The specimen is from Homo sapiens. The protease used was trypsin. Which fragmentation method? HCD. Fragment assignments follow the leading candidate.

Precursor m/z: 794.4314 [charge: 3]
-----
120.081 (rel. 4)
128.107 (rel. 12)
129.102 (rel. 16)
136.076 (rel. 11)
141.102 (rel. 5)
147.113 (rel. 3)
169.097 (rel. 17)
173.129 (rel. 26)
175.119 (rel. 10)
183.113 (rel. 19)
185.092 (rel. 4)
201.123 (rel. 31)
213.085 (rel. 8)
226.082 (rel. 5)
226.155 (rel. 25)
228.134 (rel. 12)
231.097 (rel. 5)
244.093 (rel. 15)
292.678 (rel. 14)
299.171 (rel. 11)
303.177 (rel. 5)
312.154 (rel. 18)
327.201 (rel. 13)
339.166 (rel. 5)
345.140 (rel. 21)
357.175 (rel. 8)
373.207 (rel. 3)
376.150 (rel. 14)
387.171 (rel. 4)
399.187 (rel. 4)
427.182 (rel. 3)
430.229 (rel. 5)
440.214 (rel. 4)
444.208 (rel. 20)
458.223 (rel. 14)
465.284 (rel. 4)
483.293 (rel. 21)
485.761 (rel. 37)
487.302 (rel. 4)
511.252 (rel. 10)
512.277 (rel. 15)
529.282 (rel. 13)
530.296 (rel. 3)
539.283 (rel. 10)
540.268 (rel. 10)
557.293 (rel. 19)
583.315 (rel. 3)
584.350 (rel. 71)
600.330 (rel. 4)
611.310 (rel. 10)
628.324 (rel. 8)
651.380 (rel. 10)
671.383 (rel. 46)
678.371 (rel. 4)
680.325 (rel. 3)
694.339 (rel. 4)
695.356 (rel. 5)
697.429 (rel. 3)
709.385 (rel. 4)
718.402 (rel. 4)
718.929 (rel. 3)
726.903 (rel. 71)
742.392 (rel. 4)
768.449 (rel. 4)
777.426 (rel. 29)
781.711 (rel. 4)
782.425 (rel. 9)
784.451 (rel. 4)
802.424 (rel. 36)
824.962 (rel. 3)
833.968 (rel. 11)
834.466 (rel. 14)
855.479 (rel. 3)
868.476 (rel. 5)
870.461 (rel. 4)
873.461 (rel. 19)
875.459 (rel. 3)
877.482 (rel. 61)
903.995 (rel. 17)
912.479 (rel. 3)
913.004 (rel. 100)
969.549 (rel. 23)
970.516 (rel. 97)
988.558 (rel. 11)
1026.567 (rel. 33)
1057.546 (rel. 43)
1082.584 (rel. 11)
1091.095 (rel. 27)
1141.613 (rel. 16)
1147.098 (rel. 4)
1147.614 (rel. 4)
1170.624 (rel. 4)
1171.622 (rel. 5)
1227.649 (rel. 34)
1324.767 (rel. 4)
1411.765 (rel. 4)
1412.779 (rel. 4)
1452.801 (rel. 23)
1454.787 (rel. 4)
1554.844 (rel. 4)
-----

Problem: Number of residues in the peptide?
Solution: It has 23 residues.

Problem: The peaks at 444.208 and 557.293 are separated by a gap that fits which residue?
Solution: The residue mass of leucine or isoleucine (L/I) is 113.084, which matches the gap of 113.085.

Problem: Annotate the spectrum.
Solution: 175.119 y1+ +R; 303.177 y2+ +Q; 487.302 y4+ +AL; 584.350 y5+ +P; 292.678 y5++; 671.383 y6+ +S; 802.424 y7+ +M; 873.461 y8+ +A; 970.516 y9+ +P; 485.761 y9++; 1057.546 y10+ +S; 529.282 y10++; 1170.624 y11+ +L; 1227.649 y12+ +G; 678.371 y13++ +K; 1452.801 y14+ +P; 726.903 y14++; 777.426 y15++ +T; 833.968 y16++ +L; 877.482 y17++ +S; 913.004 y18++ +A; 969.549 y19++ +L; 1026.567 y20++ +N; 1091.095 y21++ +E; 1141.613 y22++ +T; 201.123 b2+ +VT; 444.208 b4+ +EN; 557.293 b5+ +L; 628.324 b6+ +A; 824.962 y16-H2O++; 868.476 y17-H2O++; 903.995 y18-H2O++; 1082.584 y21-NH3++; 183.113 b2-H2O+; 312.154 b3-H2O+; 427.182 b4-NH3+; 539.283 b5-H2O+; 540.268 b5-NH3+; 611.310 b6-NH3+; 173.129 a2+; 141.102 internal PA-CO; 169.097 internal PA; 185.092 internal SP; 213.085 internal TE-H2O; 226.082 internal EN-H2O; 226.155 internal PK; 228.134 internal NL; 231.097 internal TE; 244.093 internal EN; 299.171 internal NLA; 327.201 internal TPK; 339.166 internal ENL-H2O; 345.140 internal TEN; 357.175 internal ENL; 373.207 internal ASLT; 387.171 internal SPAM; 458.223 internal TENL; 483.293 internal PKGLS; 834.466 y16++ iso1; 1171.622 y11+ iso1

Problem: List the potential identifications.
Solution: VTENLASLTPKGLSPAMSPALQR
Probability: 0.99

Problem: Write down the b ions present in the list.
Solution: b2, b4, b5 and b6.

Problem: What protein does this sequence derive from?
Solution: Splicing factor ESS-2 homolog (ESS2, Q96DF8), residues 378 to 400.

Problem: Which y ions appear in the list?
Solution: y1, y2, y4, y5, y6, y7, y8, y9, y10, y11, y12, y13, y14, y15, y16, y17, y18, y19, y20, y21 and y22.

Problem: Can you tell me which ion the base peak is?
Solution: Peak at m/z 913.004, assigned y18++: the last 18 residues (ASLTPKGLSPAMSPALQR), charge 2+.